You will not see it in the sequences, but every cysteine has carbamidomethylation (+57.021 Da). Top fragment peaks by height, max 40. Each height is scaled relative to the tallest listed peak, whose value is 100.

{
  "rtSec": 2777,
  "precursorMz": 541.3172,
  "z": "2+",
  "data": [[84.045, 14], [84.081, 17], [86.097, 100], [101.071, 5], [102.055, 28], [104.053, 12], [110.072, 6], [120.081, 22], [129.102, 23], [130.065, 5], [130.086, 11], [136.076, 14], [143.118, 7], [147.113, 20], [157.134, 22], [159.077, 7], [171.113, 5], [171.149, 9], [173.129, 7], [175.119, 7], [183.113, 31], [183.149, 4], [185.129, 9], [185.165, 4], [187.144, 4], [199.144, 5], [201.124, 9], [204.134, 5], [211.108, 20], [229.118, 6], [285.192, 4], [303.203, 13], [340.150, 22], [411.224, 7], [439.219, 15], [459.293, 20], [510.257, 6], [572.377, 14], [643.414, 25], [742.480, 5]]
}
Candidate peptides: {"[-17.0265]-QVEVALGVGVK": "confident, 99%"}
Modified residues: cyclisation to pyroglutamate on the N-terminus | Chemical formula: C49H84N12O15 | Mass error: +1.8 ppm | Explained intensity: 81% | Backbone bonds with an ion: 7 of 10 | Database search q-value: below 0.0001 | Protein: N-acetylneuraminic acid synthase (VSAL_I0169, B6EPC6) | Position in protein: 279-289 | Neutral mass: 1080.620 Da
Fragment ions: 84.045 = a1, 84.081 = immonium K-NH3, 86.097 = immonium L/I, 101.071 = immonium Q, 102.055 = immonium E, 129.102 = y1-H2O, 130.086 = y1-NH3, 143.118 = VA-CO internal, 147.113 = y1, 157.134 = AL-CO internal, 171.113 = VA internal, 183.113 = a2, 185.129 = AL internal, 201.124 = VE-CO internal, 211.108 = b2, 229.118 = VE internal, 285.192 = y3-H2O, 303.203 = y3, 340.150 = b3, 411.224 = a4, 439.219 = b4, 459.293 = y5, 510.257 = b5, 572.377 = y6, 643.414 = y7, 742.480 = y8

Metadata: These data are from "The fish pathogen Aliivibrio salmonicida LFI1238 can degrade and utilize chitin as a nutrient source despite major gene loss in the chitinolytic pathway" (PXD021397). Sample from Aliivibrio salmonicida LFI1238. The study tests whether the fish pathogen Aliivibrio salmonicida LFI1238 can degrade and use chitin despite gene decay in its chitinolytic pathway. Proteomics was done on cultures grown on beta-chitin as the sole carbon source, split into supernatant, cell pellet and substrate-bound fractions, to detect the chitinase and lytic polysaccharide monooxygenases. Recorded for this sample: strain: LFI1238; medium: minimal medium with 1% beta-chitin as sole carbon source; time: mid-exponential phase. Digestion: trypsin. Note that the data were acquired on Q Exactive with HCD fragmentation.